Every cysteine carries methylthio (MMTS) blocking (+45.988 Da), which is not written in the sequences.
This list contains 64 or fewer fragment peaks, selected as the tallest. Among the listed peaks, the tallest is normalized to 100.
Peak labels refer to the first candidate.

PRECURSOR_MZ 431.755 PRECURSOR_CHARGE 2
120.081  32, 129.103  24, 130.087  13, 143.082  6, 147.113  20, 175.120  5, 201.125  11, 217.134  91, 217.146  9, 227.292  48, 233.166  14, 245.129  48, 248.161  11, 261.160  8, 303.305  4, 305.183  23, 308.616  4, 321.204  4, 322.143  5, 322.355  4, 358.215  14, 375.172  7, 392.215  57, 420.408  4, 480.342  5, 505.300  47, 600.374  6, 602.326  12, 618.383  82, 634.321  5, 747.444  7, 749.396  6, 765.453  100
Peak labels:
F immonium: 120.081
y(1)-18: 129.103
y(1)-17: 130.087
y(1): 147.113
internal LS: 201.125
a(2): 217.134
internal FL-28: 233.166
b(2): 245.129
y(2): 248.161
internal FL: 261.160
y(3): 305.183
b(3): 358.215
y(4): 392.215
y(5): 505.300
y(6)-18: 600.374
y(6): 618.383
y(7)-18: 747.444
y(7): 765.453
First choice: PFLLSGTK, almost certain, 99%
Mods: none; Backbone bonds with an ion: 7 of 7; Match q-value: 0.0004

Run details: Taxonomy: Arabidopsis thaliana. Sample details: strain: Col-0; material: seedlings, 7-day-old; extract: streptavidin pull-down of biotinylated proteins, on-bead trypsin digest. Protein digestion was performed with trypsin. The peptide ions were fragmented by HCD; the mass spectrometer was Orbitrap Exploris 480.